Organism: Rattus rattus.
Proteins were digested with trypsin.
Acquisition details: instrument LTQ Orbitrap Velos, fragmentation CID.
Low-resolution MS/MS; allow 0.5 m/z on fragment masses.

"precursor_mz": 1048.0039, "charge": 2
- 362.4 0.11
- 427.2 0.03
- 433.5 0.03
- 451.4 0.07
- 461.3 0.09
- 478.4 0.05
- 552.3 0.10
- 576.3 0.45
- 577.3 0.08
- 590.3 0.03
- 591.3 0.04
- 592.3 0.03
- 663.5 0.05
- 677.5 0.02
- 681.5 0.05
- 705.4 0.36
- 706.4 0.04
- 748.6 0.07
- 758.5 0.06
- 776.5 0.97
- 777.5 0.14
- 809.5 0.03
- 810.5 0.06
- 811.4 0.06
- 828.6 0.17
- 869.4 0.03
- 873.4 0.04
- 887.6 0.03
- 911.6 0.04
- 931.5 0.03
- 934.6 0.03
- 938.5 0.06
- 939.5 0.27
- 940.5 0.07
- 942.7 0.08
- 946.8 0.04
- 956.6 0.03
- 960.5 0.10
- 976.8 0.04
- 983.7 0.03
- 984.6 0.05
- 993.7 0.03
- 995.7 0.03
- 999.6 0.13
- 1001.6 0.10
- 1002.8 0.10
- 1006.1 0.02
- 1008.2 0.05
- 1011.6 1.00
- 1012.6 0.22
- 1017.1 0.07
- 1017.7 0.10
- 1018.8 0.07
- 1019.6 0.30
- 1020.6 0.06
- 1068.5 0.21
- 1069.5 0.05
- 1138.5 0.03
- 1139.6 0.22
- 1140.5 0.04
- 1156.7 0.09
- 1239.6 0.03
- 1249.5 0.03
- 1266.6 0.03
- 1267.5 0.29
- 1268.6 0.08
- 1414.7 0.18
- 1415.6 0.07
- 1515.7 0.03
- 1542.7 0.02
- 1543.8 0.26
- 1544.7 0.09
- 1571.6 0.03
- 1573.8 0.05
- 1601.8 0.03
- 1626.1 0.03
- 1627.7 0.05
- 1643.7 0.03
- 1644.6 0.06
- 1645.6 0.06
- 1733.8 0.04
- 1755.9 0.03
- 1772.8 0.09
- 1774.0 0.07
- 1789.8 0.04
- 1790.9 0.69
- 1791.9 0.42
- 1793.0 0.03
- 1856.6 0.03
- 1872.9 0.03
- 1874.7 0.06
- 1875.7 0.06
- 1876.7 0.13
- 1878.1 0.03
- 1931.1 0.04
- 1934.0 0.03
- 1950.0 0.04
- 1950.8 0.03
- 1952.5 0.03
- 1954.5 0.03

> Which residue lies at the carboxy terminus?
Lysine, K.

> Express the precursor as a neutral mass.
In daltons, 2093.993, from (m/z − 1.00728) × 2.

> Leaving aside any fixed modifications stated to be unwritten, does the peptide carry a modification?
Yes. Reportable: an iTRAQ 8-plex tag on the N-terminus, carbamidomethylation on C2, carbamidomethylation on C3 and an iTRAQ 8-plex tag on K12.

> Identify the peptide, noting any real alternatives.
[iTRAQ8plex]-GC[Carbamidomethyl]C[Carbamidomethyl]QEEAQFETK[iTRAQ8plex]
Conf.: firm
Close rivals: nothing close

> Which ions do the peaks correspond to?
362.4 b(1) | 433.5 y(1)-H2O | 451.4 y(1) | 552.3 y(2) | 663.5 y(3)-H2O | 681.5 y(3) | 828.6 y(4) | 911.6 a(5) | 938.5 y(5)-H2O | 939.5 b(5) | 940.5 b(5) isotope | 956.6 y(5) | 1068.5 b(6) | 1069.5 b(6) isotope | 1139.6 b(7) | 1140.5 b(7) isotope | 1156.7 y(7) | 1239.6 a(8) | 1267.5 b(8) | 1414.7 b(9) | 1415.6 b(9) isotope | 1543.8 b(10) | 1544.7 b(10) isotope | 1573.8 y(10)

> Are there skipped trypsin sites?
None present.